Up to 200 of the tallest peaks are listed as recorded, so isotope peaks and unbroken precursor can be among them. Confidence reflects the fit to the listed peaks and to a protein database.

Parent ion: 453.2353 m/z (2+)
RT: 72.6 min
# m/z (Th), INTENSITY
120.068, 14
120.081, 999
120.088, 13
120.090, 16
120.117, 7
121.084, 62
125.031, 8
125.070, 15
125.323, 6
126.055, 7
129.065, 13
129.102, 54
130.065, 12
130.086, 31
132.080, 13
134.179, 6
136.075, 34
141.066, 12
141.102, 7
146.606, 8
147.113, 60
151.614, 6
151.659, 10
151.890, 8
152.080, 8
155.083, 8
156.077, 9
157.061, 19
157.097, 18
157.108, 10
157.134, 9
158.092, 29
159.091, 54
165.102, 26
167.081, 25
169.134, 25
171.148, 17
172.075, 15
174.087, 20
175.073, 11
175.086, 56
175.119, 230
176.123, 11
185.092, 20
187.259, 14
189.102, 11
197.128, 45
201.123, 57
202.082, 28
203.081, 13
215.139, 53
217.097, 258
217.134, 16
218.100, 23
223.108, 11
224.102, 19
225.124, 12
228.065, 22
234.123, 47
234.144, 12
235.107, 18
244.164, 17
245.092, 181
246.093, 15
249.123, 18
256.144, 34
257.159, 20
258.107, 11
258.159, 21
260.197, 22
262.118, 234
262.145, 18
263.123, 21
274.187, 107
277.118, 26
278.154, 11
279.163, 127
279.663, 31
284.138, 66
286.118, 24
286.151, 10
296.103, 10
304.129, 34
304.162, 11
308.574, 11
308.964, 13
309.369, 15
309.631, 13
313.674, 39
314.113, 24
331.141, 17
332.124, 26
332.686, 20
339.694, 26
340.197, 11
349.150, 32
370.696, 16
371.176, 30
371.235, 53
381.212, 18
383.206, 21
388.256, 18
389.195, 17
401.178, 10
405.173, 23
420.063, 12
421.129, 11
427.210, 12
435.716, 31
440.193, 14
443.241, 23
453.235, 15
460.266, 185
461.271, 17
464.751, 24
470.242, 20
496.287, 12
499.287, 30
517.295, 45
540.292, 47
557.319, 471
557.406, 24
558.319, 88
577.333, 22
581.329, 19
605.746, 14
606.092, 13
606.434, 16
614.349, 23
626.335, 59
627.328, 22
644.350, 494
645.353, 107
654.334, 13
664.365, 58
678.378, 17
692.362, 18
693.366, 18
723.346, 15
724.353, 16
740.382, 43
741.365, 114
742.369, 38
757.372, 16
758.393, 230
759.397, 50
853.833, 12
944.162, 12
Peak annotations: 175.119 = y1, 274.187 = y2, 460.266 = y3, 557.319 = y4, 279.163 = y4++, 644.350 = y5, 758.393 = y6, 262.118 = b2, 349.150 = b3, 157.108 = y1-H2O, 158.092 = y1-NH3, 257.159 = y2-NH3, 443.241 = y3-NH3, 540.292 = y4-NH3, 626.335 = y5-H2O, 627.328 = y5-NH3, 313.674 = y5-H2O++, 740.382 = y6-H2O, 741.365 = y6-NH3, 370.696 = y6-H2O++, 245.092 = b2-NH3, 331.141 = b3-H2O, 332.124 = b3-NH3, 234.123 = a2, 453.235 = precursor++, 157.097 = internal SP-CO, 167.081 = internal SP-H2O, 174.087 = internal NS-CO, 185.092 = internal SP, 202.082 = internal NS, 256.144 = internal PW-CO, 284.138 = internal PW, 383.206 = internal PWV, 470.242 = internal SPWV, 120.081 = immonium F, 159.091 = immonium W, 176.123 = y1 isotope, 246.093 = b2-NH3 isotope, 263.123 = b2 isotope, 279.663 = y4++ isotope, 461.271 = y3 isotope, 558.319 = y4 isotope, 645.353 = y5 isotope, 742.369 = y6-NH3 isotope, 759.397 = y6 isotope
Peptide: FNSPWVR
Chance of being right: 99%
Formula: C43H60N12O10 | Theoretical neutral mass: 904.4555 Da | Bonds covered: 6 of 6 | Neutral mass: 904.456 Da | Order not fixed by the main ion series: none

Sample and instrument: The protein sample was treated with trypsin for digestion. These are HCD spectra acquired on Q Exactive.